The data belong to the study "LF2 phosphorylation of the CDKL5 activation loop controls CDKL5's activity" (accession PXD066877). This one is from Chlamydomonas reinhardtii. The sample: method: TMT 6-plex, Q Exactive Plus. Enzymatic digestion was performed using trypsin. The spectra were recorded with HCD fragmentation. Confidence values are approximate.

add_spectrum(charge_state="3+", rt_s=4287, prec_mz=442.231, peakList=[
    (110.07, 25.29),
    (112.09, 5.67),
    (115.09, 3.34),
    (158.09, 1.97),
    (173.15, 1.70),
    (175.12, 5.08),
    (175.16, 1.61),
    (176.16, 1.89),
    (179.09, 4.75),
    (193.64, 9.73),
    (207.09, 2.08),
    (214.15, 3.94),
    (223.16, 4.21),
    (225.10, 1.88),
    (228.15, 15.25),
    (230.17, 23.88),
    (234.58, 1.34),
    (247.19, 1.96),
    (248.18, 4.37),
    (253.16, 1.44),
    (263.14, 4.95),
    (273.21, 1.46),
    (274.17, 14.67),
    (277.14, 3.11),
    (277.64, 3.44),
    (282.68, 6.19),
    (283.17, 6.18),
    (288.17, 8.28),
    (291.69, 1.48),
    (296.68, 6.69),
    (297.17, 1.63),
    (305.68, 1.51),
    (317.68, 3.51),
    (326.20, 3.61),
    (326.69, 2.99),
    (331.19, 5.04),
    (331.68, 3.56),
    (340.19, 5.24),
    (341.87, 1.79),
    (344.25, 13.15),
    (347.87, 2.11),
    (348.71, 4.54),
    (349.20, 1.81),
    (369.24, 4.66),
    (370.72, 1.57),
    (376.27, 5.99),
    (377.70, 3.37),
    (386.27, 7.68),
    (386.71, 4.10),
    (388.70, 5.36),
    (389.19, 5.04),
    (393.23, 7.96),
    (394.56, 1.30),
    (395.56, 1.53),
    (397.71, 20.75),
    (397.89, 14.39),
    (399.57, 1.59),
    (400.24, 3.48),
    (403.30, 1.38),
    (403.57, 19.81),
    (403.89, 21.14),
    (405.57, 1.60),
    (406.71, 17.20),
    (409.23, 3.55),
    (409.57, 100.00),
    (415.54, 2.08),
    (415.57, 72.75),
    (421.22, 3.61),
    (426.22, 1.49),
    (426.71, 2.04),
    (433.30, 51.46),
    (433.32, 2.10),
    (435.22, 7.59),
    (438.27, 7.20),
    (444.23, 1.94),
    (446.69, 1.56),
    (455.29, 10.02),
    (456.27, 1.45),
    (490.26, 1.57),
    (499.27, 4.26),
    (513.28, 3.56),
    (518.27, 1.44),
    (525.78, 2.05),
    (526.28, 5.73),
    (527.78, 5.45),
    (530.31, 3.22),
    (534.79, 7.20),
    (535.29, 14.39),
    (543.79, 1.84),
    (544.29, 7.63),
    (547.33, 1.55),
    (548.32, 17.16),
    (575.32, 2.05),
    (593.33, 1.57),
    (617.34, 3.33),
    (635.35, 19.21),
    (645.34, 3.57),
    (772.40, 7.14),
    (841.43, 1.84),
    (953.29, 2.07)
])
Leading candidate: (tmt)-RS(ph)HSDGK(tmt)
Confidence: 98%
Elemental formula: C46[13C]8H92N15[15N]2O19P | Bond coverage: 6 of 6 | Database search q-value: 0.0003 | From protein: Uncharacterized protein (CHLRE_12g508100v5, A8IK96)
Annotated peaks: {"y1": 376.27, "y2": 433.30, "y3": 548.32, "y4": 635.35, "y5": 772.40, "y5++": 386.71, "b1": 386.27, "b1++": 193.64, "b2++": 277.14, "b5++": 446.69, "y3-H2O": 530.31, "y4-H2O": 617.34, "y5-H2O++": 377.70, "y6-H3PO4": 841.43, "y6-H3PO4++": 421.22, "b2-H3PO4": 455.29, "b2-H3PO4++": 228.15, "b3-H3PO4++": 296.68, "b4-H3PO4++": 340.19, "b5-H3PO4++": 397.71, "b6-H3PO4++": 426.22, "parent-H3PO4+++": 409.57, "internal-HS-H2O": 207.09, "internal-HS": 225.10, "imm(H)": 110.07, "imm(R-NH3)": 112.09, "whole tag": 230.17}